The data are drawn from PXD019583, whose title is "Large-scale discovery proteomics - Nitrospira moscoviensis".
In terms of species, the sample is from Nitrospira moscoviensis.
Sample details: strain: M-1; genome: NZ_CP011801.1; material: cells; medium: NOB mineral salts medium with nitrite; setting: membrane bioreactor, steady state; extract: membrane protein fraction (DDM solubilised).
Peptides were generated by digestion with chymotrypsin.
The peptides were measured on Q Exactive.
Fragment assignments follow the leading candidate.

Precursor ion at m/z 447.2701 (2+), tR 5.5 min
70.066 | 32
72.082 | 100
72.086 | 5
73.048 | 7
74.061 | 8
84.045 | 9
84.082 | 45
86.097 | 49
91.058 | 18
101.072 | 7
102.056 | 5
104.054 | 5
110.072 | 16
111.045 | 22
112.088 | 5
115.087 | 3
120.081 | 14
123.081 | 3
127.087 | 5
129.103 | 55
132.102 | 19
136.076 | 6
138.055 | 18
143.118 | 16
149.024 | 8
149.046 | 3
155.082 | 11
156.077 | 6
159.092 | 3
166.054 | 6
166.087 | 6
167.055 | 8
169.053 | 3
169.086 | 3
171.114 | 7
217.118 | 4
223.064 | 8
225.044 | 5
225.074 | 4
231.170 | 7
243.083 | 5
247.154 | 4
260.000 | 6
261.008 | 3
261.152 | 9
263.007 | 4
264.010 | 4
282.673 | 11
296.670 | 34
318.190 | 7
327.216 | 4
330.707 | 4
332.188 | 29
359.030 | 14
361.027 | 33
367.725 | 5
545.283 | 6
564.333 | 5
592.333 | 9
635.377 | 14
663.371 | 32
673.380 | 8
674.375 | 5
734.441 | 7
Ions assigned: 72.082 is immonium V, 86.097 is immonium L/I, 110.072 is immonium H, 112.088 is immonium R-NH3, 132.102 is y1+, 143.118 is a2+, 171.114 is b2+, 231.170 is y2+, 261.152 is b5++, 296.670 is b6++, 327.216 is b3+, 332.188 is b7++, 592.333 is b6+, 635.377 is a7+, 663.371 is b7+
Top hit: AVRHGAAVL, probability 70%; alternatively GIRHGAAVL, probability 25%
More than one peptide fits the precursor and some of the fragments.
Measured neutral mass: 892.526 Da